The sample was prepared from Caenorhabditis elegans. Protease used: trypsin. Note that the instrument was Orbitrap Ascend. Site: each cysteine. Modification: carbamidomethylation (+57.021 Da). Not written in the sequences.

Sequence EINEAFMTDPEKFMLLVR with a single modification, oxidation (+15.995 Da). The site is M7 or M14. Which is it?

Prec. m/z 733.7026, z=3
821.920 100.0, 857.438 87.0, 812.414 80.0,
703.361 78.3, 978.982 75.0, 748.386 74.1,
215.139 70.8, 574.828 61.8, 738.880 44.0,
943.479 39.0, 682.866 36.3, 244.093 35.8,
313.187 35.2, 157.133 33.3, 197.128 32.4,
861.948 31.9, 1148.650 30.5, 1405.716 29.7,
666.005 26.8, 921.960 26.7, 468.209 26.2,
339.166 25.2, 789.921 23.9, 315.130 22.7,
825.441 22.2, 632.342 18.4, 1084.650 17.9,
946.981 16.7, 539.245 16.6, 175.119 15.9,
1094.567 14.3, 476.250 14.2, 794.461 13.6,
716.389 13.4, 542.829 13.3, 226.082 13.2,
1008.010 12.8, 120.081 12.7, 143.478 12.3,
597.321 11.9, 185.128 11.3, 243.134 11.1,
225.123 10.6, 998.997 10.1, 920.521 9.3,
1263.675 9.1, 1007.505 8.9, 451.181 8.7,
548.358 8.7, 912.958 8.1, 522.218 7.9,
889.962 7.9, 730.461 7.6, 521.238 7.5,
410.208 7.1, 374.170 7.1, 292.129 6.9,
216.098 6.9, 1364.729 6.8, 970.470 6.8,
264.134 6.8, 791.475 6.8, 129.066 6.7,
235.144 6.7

Site = M14; peptide = EINEAFMTDPEKFM[+15.9949]LLVR. Localization to M14 is in line with y(9)++ at 574.828, y(11)++ at 682.866 and y(9)+ at 1148.650; localization to M7 is not.

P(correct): 0.99
Labelled peaks:
  120.081 imm(F)
  175.119 y(1)+
  215.139 a(2)+
  216.098 int NE-CO
  225.123 b(2)-H2O+
  226.082 int NE-H2O
  243.134 b(2)+
  244.093 int NE
  315.130 int NEA
  339.166 b(3)-H2O+
  468.209 b(4)-H2O+
  539.245 b(5)-H2O+
  542.829 y(9)-CH4SO++
  574.828 y(9)++
  632.342 y(10)++
  682.866 y(11)++
  716.389 y(12)-CH4SO++
  730.461 y(6)-CH4SO+
  748.386 y(12)++
  789.921 y(13)-CH4SO++
  794.461 y(6)+
  821.920 y(13)++
  825.441 y(14)-CH4SO++
  857.438 y(14)++
  889.962 y(15)-CH4SO++
  912.958 y(15)-H2O++
  921.960 y(15)++
  946.981 y(16)-CH4SO++
  970.470 y(16)-NH3++
  978.982 y(16)++
  1084.650 y(9)-CH4SO+
  1148.650 y(9)+
  1263.675 y(10)+
  1364.729 y(11)+